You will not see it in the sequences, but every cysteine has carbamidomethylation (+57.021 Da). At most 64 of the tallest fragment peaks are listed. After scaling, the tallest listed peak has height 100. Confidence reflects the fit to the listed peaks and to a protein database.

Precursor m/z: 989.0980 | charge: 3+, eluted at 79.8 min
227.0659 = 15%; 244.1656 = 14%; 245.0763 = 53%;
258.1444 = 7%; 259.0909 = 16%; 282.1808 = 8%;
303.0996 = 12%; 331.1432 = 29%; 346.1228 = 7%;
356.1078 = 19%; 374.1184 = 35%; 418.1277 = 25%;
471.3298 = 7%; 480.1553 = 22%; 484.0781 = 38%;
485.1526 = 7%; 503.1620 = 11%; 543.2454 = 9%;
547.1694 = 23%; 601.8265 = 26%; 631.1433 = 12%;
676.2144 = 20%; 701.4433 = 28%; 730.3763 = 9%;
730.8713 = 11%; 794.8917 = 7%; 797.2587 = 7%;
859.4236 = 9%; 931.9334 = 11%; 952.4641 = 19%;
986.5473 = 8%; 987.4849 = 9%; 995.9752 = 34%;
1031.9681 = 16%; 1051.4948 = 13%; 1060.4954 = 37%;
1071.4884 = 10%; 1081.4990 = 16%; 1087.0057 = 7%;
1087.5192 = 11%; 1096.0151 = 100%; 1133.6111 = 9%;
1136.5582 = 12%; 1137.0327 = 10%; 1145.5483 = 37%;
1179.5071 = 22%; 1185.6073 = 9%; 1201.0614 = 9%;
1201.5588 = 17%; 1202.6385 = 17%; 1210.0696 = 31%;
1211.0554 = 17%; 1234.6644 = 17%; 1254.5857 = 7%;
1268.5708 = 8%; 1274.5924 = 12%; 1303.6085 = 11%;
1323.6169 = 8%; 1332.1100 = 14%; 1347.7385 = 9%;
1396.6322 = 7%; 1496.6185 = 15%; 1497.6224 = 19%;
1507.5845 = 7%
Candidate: [Acetyl]-MEDEEVAESWEEAADSGEIDRRLEK
Estimated confidence: 0.90
Elemental formula: C122H189N33O51S; Monoisotopic mass: 2964.2931 Da; Precursor mass error: -7.1 ppm; Share of listed intensity explained: 63%; Protein: SUZ RNA-binding domain-containing (SZRD1, Q7Z422); Observed mass: 2964.272 Da
Matched peaks: 1096.0151 = y(19)++ | 245.0763 = int. ED | 1145.5483 = y(20)++ | 1060.4954 = y(18)++ | 374.1184 = int. EDE | 995.9752 = y(17)++ | 1210.0696 = y(21)++ | 701.4433 = y(5) | 601.8265 = y(10)++ | 418.1277 = b(3) | 547.1694 = b(4) | 676.2144 = b(5) | 356.1078 = int. EDE-H2O | 952.4641 = y(16)++ | 1202.6385 = y(10) | 1201.5588 = y(21)-NH3++ | 259.0909 = int. EE | 227.0659 = int. ED-H2O | 1332.1100 = y(23)++ | 1051.4948 = y(18)-H2O++ | 1274.5924 = y(22)++ | 303.0996 = b(2) | 503.1620 = int. EDEE | 730.8713 = y(13)++ 13C | 1137.0327 = y(20)-NH3++ | 730.3763 = y(13)++ | 859.4236 = y(15)++ | 1201.0614 = y(21)-H2O++ | 1396.6322 = y(24)++ | 794.8917 = y(14)++ | 1087.0057 = y(19)-H2O++ | 258.1444 = y(2)-H2O

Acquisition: Source organism: Homo sapiens. Recorded for this sample: clinical group: rheumatoid arthritis; material: CD14+ monocytes; method: LC-MS/MS Q Exactive. Protease for the digest: trypsin. The technique used to fragment the peptides was HCD.